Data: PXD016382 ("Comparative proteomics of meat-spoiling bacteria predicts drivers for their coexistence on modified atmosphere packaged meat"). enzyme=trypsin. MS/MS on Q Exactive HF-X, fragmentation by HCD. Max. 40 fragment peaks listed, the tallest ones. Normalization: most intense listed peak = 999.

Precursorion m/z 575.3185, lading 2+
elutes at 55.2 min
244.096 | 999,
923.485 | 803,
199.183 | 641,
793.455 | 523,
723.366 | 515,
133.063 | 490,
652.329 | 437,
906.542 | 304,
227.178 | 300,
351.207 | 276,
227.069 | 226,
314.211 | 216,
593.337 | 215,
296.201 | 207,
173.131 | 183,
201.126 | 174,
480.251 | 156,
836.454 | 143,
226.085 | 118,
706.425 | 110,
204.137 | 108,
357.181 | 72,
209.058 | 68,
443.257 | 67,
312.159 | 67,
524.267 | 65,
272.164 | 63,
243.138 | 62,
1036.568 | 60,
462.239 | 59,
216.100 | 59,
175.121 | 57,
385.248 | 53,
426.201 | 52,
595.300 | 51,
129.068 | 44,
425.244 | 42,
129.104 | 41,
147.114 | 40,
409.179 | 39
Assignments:
mz,ion
129.104,y1-H2O
147.114,y1
173.131,internal IS-CO
201.126,internal IS
204.137,y2
216.100,a2
226.085,b2-H2O
227.069,b2-NH3
243.138,internal LE
244.096,b2
351.207,y3
357.181,b3
426.201,b4-H2O
443.257,internal SILE
462.239,y4-H2O
480.251,y4
593.337,y5
706.425,y6
793.455,y7
906.542,y8
Possible peptides:
  DQISILEFGK, confident
Mods: none; Elemental formula: C52H84N12O17; Precursor error: +12.8 ppm; Bond coverage: 8 of 9; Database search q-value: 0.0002; Source protein: Toxic anion resistance protein (RAK27_13155, A0AAW9JS43); Order taken from the database: D1-Q2
Likely interfering peptide: LLSLAGAYWR [z=2] - y1 175.121, b2 227.178, b3 314.211, y3 524.267, y5 652.329, y6 723.366, y7 836.454, y8 923.485, y9 1036.568